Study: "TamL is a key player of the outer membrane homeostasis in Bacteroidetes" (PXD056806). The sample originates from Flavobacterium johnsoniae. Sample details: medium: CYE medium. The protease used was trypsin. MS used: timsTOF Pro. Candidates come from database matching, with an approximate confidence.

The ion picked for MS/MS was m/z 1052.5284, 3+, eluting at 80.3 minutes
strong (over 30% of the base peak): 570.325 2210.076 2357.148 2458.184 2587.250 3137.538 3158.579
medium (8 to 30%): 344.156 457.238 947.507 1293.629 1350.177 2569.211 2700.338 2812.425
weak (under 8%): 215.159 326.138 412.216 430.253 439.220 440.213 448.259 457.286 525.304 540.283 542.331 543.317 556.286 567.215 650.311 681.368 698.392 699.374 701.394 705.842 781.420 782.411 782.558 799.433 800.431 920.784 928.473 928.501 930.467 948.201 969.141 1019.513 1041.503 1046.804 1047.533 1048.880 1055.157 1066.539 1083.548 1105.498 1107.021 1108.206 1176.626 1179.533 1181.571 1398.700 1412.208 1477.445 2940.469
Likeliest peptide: TNQLIQTFPVSSEFVFENIYSTYKGDK (prob. 0.90)
PTMs: none | Molecular formula: C145H215N33O46 | Calculated mass: 3154.5499 Da | Error: +4.3 ppm | Share of listed intensity explained: 43% | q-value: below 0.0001 | Source protein: Lipoprotein (SAMN05444388_106112, A0A1M5PZC4) | Location: 322-348 | Observed mass: 3154.563 Da | Order taken from the database: T1-N2, P9-K27
Peak annotations:
344.16,b(3)
440.21,b(4)-NH3
457.24,b(4)
542.33,a(5)
570.33,b(5)
650.31,y(11)-H2O(2+)
681.37,b(6)-NH3
698.39,b(6)
781.42,b(7)-H2O
782.41,b(7)-NH3
799.43,b(7)
928.50,b(8)-H2O
1293.63,y(22)(2+)
1350.18,y(23)(2+)
2210.08,y(19)
2357.15,y(20)
2458.18,y(21)
2569.21,y(22)-NH3
2812.43,y(24)
2940.47,y(25)